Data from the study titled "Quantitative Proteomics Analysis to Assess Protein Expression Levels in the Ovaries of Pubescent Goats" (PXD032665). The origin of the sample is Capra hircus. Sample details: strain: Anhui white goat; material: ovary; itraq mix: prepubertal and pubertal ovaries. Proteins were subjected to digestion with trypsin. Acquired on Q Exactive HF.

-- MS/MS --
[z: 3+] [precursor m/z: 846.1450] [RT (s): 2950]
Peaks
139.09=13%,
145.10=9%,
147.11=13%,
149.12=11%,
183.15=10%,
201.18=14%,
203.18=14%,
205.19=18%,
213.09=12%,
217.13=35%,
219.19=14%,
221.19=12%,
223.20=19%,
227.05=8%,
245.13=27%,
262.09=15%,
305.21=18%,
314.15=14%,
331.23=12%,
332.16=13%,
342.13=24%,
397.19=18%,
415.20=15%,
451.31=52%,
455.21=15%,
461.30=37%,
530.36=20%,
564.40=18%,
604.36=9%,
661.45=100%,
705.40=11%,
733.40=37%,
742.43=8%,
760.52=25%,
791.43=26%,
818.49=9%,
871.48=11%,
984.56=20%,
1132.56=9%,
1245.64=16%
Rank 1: TC[Carbamidomethyl]PK[iTRAQ8plex]PDELPFSTVVPLK[iTRAQ8plex] [almost certain]
Modified residues: carbamidomethylation on C2, an iTRAQ 8-plex tag on K4 and an iTRAQ 8-plex tag on K17
Theoretical neutral mass: 2535.4232 Da
Matched intensity: 48%
Cleavages seen: 8 of 16
From protein: Beta-2-glycoprotein 1 (APOH, A0A452FXZ3)
Protein positions: 22-38
Observed mass: 2535.413 Da
Order taken from the database: T1-C2, P3-K4, P5-E7, P9-V13
Peak labels:
- b(2), 262.09
- int PFS-H2O, 314.15
- y(3)++, 331.23
- int PFS, 332.16
- int PDE, 342.13
- y(1), 451.31
- int PDEL, 455.21
- y(2), 564.40
- y(3), 661.45
- int PK[iTRAQ8plex]PD, 742.43
- y(4), 760.52
- b(4), 791.43
- int PK[iTRAQ8plex]PDE, 871.48
- int PK[iTRAQ8plex]PDEL, 984.56
- b(7), 1132.56
- b(8), 1245.64